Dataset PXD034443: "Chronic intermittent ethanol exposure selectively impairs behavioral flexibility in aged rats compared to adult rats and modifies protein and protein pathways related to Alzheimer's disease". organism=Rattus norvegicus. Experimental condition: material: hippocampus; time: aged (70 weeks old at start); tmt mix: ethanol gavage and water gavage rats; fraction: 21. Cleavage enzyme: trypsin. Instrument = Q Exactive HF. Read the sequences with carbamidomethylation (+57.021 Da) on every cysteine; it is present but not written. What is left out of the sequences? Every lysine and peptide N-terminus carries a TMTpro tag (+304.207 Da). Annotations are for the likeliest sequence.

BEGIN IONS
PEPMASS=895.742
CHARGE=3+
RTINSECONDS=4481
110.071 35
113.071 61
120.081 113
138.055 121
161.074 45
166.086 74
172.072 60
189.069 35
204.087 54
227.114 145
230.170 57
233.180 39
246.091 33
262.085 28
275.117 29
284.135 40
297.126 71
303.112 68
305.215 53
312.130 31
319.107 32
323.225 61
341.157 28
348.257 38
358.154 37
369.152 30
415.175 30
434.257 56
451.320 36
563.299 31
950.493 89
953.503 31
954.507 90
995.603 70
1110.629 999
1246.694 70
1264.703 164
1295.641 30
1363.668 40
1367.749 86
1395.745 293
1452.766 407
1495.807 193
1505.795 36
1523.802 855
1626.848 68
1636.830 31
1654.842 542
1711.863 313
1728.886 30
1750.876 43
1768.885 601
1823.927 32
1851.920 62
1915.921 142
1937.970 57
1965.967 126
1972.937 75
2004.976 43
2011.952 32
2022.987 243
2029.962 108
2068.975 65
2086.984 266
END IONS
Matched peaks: {"166.086": "y(1)", "297.126": "y(2)", "434.257": "b(1)", "563.299": "b(2)", "995.603": "b(3)", "1110.629": "b(4)", "1264.703": "b(6)", "1395.745": "b(7)", "1452.766": "b(8)", "1523.802": "b(9)", "1654.842": "b(10)", "1711.863": "b(11)", "1768.885": "b(12)", "1915.921": "b(13)", "1972.937": "b(14)", "2029.962": "b(15)", "2086.984": "b(16)", "1246.694": "b(6)-H2O", "1505.795": "b(9)-H2O", "1636.830": "b(10)-H2O", "1750.876": "b(12)-H2O", "1851.920": "b(13)-CH4SO", "1965.967": "b(15)-CH4SO", "2011.952": "b(15)-H2O", "2022.987": "b(16)-CH4SO", "2068.975": "b(16)-H2O", "1367.749": "a(7)", "1495.807": "a(9)", "1626.848": "a(10)", "161.074": "int(GM-CO)", "172.072": "int(GGG)", "189.069": "int(GM)", "246.091": "int(GMG)", "262.085": "int(GGM(ox))", "303.112": "int(GGGM)", "319.107": "int(GGM(ox)G)", "120.081": "Imm-F", "305.215": "whole tag"}
Shortlist: {"EEKDPGMGAMGGM(ox)GGGMGGGMF": "99%"}
Formula: C98[13C]14H179N25[15N]4O36S5
Calculated mass: 2684.2022 Da
Share of listed intensity explained: 83%
Bonds covered: 17 of 21
From protein: 60 kDa heat shock protein, mitochondrial (Hspd1, P63039)
Protein positions: 552-573
Observed mass: 2684.204 Da